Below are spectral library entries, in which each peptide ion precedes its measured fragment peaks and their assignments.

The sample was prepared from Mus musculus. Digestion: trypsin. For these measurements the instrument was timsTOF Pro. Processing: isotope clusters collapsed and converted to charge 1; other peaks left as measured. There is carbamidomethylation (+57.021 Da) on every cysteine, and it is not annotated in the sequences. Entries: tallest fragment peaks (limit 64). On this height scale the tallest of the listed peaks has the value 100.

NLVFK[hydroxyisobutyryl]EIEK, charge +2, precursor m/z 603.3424
200.138 : 1 "a2"
228.134 : 5 "b2"
276.155 : 2 "y2"
327.204 : 14 "b3"
375.205 : 1
446.277 : 1 "a4"
457.251 : 1 "b4-NH3"
474.275 : 3 "b4"
490.780 : 2
491.252 : 4 "int. FK[hydroxyisobutyryl]E"
518.283 : 7 "y4"
534.289 : 1
546.319 : 2 "y8++"
549.311 : 2
554.305 : 2
574.304 : 1
590.324 : 2
594.343 : 3 "prec-H2O++"
594.538 : 1
600.307 : 1
616.301 : 2
655.332 : 1
686.373 : 2
702.406 : 4
732.414 : 22 "y5"
735.531 : 1
817.438 : 1 "b6"
832.441 : 1
832.497 : 1
861.481 : 2 "y6-H2O"
879.483 : 100 "y6"
913.501 : 1 "b7-NH3"
960.540 : 1 "y7-H2O"
961.537 : 3
978.553 : 94 "y7"
992.524 : 2
1010.564 : 2
1058.592 : 4
1059.557 : 1
1059.574 : 2 "b8"
1091.634 : 1 "y8"
1101.620 : 14
1129.625 : 1
1150.613 : 5
1188.645 : 4
1190.611 : 5
1205.670 : 58 "prec"
1208.656 : 44
1762.941 : 2
Confidence: good, 90%